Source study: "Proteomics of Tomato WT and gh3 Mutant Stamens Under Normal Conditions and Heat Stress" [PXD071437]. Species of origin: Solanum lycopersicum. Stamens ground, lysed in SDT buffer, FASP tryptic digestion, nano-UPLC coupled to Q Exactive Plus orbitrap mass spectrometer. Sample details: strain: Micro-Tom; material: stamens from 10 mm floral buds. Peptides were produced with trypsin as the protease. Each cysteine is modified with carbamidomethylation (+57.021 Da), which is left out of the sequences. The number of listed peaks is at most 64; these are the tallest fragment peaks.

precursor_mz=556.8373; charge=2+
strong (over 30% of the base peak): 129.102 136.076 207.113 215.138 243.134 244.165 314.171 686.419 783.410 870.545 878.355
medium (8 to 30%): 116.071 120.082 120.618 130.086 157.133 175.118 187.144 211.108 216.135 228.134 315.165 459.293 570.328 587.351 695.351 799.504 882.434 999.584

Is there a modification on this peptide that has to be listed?
None.

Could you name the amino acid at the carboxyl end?
That is lysine (K).

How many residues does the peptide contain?
10 amino acid residues.

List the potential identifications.
IEAIVQSKPK
Certainty: near certain, 99%
Next best: none close

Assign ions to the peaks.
{"y1-H2O": 129.102, "y1-NH3": 130.086, "a2": 215.138, "int(SK)": 216.135, "int(VQ)": 228.134, "b2": 243.134, "y2": 244.165, "b3": 314.171, "int(VQS)": 315.165, "y4": 459.293, "y5-NH3": 570.328, "y5": 587.351, "y6": 686.419, "y7": 799.504, "y8": 870.545, "y9": 999.584}